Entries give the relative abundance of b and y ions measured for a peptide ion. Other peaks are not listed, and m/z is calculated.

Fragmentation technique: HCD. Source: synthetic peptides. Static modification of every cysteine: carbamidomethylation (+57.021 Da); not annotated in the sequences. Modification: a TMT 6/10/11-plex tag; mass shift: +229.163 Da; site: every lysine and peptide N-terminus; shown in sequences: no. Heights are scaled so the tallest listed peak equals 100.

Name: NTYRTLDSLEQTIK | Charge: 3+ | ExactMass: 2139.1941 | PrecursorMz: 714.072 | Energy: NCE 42
Peak m/z   Relative   assignment
344.213    16         b1
376.276    100        y1
382.716    13         b4^2+
433.240    4          b5^2+
445.261    22         b2
489.360    41         y2
489.782    4          b6^2+
547.296    75         b7^2+
590.407    33         y3
590.812    13         b8^2+
608.324    14         b3
647.354    8          b9^2+
711.875    21         b10^2+
718.466    18         y4
775.904    15         b11^2+
826.428    3          b12^2+
847.509    9          y5
865.473    4          b5
960.593    3          y6
1047.625   8          y7
1093.584   13         b7

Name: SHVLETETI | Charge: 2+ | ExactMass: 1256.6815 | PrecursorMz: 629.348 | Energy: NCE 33
Peak m/z   Relative   assignment
132.102    14         y1
233.150    66         y2
317.202    5          b1
333.710    36         b4^2+
398.232    100        b5^2+
448.756    57         b6^2+
454.261    51         b2
513.277    51         b7^2+
553.330    86         b3
563.801    21         b8^2+
666.414    63         b4
795.456    66         b5
896.504    16         b6
1025.547   26         b7

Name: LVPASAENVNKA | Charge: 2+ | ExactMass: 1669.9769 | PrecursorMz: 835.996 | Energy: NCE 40
Peak m/z   Relative   assignment
343.254    29         b1
442.323    12         b2
447.313    46         y2
539.375    100        b3
561.356    58         y3
610.413    56         b4
660.424    26         y4
697.445    41         b5
768.482    19         b6
774.467    30         y5
897.524    40         b7
903.510    9          y6
974.547    13         y7
1011.567   25         b8
1061.579   19         y8
1132.616   21         y9

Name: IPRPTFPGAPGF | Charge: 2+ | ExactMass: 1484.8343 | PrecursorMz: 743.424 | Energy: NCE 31
Peak m/z   Relative   assignment
166.086    3          y1
223.108    6          y2
320.160    92         y3
343.254    45         b1
391.198    7          y4
471.292    5          b6^2+
519.819    6          b7^2+
545.272    15         y6
548.329    12         b8^2+
572.301    1          y11^2+
583.848    47         b9^2+
596.408    6          b3
632.374    14         b10^2+
660.885    26         b11^2+
692.340    2          y7
794.509    3          b5
890.441    2          y9
941.577    18         b6
1046.542   2          y10
1095.651   19         b8
1143.595   100        y11
1166.688   94         b9

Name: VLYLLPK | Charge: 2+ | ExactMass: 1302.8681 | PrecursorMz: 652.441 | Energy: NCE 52
Peak m/z   Relative   assignment
329.239    100        b1
376.276    27         y1
442.323    67         b2
473.328    51         y2
586.413    3          y3
605.386    37         b3
718.470    7          b4

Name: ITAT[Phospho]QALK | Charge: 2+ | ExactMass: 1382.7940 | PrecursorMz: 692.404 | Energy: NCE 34
Peak m/z   Relative   assignment
343.254    94         b1
376.276    100        y1
444.302    47         b2
489.360    42         y2
515.339    44         b3
560.397    47         y3
688.456    80         y4
895.449    8          b6
1008.533   9          b7
1041.554   11         y7

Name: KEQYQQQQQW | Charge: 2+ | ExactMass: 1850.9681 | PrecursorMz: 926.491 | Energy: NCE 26
Peak m/z   Relative   assignment
205.097    4          y1
333.156    6          y2
461.214    3          y3
568.329    6          b5^2+
587.428    6          b1
589.273    2          y4
632.359    14         b6^2+
696.388    32         b7^2+
716.471    6          b2
717.331    2          y5
760.417    68         b8^2+
824.446    100        b9^2+
844.529    7          b3
845.390    1          y6
1007.593   7          b4
1135.651   13         b5
1263.710   12         b6
1391.768   14         b7
1519.827   10         b8

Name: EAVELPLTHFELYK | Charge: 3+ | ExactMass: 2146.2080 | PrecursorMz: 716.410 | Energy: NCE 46
Peak m/z   Relative   assignment
359.213    20         b1
376.276    24         y1
430.250    36         b2
529.318    37         b3
539.339    19         y2
652.423    11         y3
658.361    100        b4
771.445    45         b5
781.466    9          y4
868.498    4          b6
928.534    7          y5
981.582    3          b7
1065.593   2          y6
1082.630   1          b8

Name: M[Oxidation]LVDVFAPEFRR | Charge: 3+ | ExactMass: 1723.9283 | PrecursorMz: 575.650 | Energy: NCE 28
Peak m/z   Relative   assignment
175.119    7          y1
239.648    14         y3^2+
352.696    21         y5^2+
388.214    7          y6^2+
461.748    3          y7^2+
511.283    100        y8^2+
704.385    38         y5
775.916    3          b11^2+
803.453    10         b5

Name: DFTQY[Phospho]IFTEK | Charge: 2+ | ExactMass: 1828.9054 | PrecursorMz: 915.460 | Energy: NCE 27
Peak m/z   Relative   assignment
345.197    100        b1
376.276    83         y1
492.266    44         b2
505.318    32         y2
593.313    30         b3
606.366    28         y3
721.372    24         b4
753.434    37         y4
964.401    14         b5
1077.486   21         b6
1109.548   13         y6
1224.554   14         b7
1237.607   7          y7
1325.602   6          b8
1338.654   24         y8
1454.644   15         b9
1485.723   35         y9

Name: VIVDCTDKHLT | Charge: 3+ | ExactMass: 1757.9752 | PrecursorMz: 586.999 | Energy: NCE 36
Peak m/z   Relative   assignment
233.150    3          y2
329.239    20         b1
364.237    2          y4^2+
370.208    5          y3
442.323    31         b2
541.391    22         b3
552.289    3          y7^2+
656.418    58         b4
659.337    2          y9^2+
695.394    100        b8^2+
727.466    5          y4
763.924    18         b9^2+
816.449    11         b5
842.493    7          y5
917.496    3          b6
943.541    3          y6
1032.523   34         b7
1103.572   3          y7
1218.599   4          y8